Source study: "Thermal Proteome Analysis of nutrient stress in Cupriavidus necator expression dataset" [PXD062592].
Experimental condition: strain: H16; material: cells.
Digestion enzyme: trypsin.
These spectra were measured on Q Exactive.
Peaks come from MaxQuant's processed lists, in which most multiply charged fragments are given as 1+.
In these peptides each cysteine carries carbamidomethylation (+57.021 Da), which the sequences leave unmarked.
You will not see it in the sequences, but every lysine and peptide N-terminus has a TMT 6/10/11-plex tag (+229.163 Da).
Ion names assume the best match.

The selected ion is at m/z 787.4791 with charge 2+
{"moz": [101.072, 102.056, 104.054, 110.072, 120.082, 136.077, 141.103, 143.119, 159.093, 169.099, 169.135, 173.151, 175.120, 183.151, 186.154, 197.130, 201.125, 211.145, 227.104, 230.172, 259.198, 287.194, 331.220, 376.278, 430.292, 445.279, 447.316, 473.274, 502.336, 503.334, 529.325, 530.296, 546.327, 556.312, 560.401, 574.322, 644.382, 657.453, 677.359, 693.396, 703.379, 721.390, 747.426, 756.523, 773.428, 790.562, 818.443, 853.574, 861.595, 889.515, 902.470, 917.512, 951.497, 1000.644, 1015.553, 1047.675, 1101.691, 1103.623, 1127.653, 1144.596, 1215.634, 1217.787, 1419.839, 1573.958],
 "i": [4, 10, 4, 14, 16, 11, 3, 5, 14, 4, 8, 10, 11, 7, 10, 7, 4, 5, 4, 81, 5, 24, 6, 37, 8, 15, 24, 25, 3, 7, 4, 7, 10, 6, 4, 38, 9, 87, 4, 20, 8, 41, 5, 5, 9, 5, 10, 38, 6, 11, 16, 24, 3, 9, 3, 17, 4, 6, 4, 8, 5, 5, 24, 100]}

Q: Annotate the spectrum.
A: y1 +K (376.28), y2 +A (447.32), y3 +L (560.40), y4 +P (657.45), y5 +V (756.52), y6 +P (853.57), y7 +F (1000.64), y8 +T (1101.69), b1 +G (287.19), b2 +W (473.27), b3 +T (574.32), b4 +F (721.39), b5 +P (818.44), b6 +V (917.51), b8 +PL (1127.65), y2-NH3 (430.29), b3-H2O (556.31), b4-H2O (703.38), a1 (259.20), a2 (445.28), a3 (546.33), a4 (693.40), a6 (889.52), prec (1573.96), int PV-CO (169.14), int PL-CO (183.15), int PV (197.13), int PL (211.15), imm F (120.08), imm W (159.09), tag ion (230.17)

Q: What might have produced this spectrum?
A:
1. GWTFPVPLAK (confidence 99%)

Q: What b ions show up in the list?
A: b1, b2, b3, b4, b5, b6 and b8.

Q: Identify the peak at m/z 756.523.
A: At m/z 756.523: y5, corresponding to the last 5 residues (VPLAK), charge 1+.